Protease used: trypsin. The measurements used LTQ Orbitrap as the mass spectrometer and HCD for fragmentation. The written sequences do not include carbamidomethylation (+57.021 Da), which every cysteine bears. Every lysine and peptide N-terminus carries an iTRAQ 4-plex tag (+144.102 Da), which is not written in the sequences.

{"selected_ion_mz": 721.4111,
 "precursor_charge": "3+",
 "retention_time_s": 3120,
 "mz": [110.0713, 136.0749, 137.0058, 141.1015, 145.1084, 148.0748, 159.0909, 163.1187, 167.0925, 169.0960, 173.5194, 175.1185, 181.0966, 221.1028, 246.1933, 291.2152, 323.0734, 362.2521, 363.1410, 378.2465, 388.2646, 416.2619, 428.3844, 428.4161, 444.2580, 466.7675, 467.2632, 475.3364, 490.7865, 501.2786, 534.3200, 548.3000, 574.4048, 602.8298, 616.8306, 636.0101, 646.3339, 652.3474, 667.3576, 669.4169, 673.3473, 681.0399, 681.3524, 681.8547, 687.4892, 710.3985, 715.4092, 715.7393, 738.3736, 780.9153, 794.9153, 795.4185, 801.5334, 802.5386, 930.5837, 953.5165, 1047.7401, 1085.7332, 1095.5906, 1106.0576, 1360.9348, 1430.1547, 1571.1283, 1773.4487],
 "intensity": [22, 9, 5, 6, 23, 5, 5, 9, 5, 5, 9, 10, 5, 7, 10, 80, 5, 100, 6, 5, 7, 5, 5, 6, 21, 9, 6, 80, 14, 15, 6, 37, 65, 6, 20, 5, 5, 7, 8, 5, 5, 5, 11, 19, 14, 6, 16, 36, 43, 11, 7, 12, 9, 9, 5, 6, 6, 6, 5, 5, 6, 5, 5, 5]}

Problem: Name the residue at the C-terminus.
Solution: K = lysine.

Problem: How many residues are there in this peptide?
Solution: It has 15 residues.

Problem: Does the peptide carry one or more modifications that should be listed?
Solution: No reportable modification.

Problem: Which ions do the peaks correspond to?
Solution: y1 (291.22); y2 (362.25); y3 (475.34); y4 (574.40); y5 (687.49); y6 (801.53); y7 (930.58); y8++ (534.32); b3 (444.26); b6++ (490.79); b7 (1095.59); b7++ (548.30); b8++ (616.83); b9++ (681.35); b10++ (738.37); b11++ (794.92); a3 (416.26); parent-H2O+++ (715.41); parent-NH3+++ (715.74); int(TYKD) (652.35); imm(H) (110.07); imm(Y) (136.07); tag ion (145.11); b11++ M+1 (795.42); y6 M+1 (802.54)

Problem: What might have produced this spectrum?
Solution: LGETYKDHENIVIAK [99%]

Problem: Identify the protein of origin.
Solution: Protein disulfide-isomerase (P4HB, P07237), residues 410 to 424.

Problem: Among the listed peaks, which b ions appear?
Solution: b3, b6, b7, b8, b9, b10 and b11.

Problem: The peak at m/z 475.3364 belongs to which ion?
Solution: Identity of m/z 475.3364: y3 - the last 3 residues (IAK), charge 1+.